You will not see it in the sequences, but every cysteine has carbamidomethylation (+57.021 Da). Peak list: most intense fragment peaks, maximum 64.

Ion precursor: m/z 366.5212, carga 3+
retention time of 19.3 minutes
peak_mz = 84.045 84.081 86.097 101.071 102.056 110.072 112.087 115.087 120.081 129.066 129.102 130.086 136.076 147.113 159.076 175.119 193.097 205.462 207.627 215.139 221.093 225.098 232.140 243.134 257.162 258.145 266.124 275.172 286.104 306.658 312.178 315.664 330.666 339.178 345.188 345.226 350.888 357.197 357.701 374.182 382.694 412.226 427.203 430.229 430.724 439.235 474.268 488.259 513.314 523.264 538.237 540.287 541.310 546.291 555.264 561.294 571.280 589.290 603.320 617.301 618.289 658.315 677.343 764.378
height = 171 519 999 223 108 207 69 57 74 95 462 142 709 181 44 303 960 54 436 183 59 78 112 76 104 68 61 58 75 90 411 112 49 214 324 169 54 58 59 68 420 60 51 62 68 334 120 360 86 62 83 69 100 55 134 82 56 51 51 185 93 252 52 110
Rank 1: GYISHQHQK, 99%
Mods: none | Calculated mass: 1096.5414 Da | Intensity explained: 58% | Bond coverage: 7 of 8 | Observed mass: 1096.542 Da
What each peak is:
mz,ion
84.045,imm(Q-NH3)
84.081,imm(K-NH3)
86.097,imm(L/I)
101.071,imm(Q)
110.072,imm(H)
129.102,y1-H2O
130.086,y1-NH3
136.076,imm(Y)
147.113,y1
193.097,a2
221.093,b2
225.098,internal-SH
257.162,y2-H2O
258.145,y2-NH3
266.124,internal-HQ
275.172,y2
330.666,y5-NH3 2+
339.178,y5 2+
374.182,y6-NH3 2+
382.694,y6 2+
412.226,y3
430.229,y7-H2O 2+
430.724,y7-NH3 2+
439.235,y7 2+
523.264,y4-NH3
540.287,y4
677.343,y5
764.378,y6

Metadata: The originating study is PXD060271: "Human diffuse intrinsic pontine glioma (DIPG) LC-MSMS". The sample was taken from Homo sapiens. Whole cell lysates pulled down with anti-Flag affinity gel; eluates run on SDS-PAGE, Coomassie-stained, all bands excised and in-gel digested; LC-MS/MS on Q Exactive HF; proteins searched against human UniProt at 1% FDR. The enzyme used for digestion was trypsin. Acquisition details: instrument Q Exactive HF, fragmentation HCD.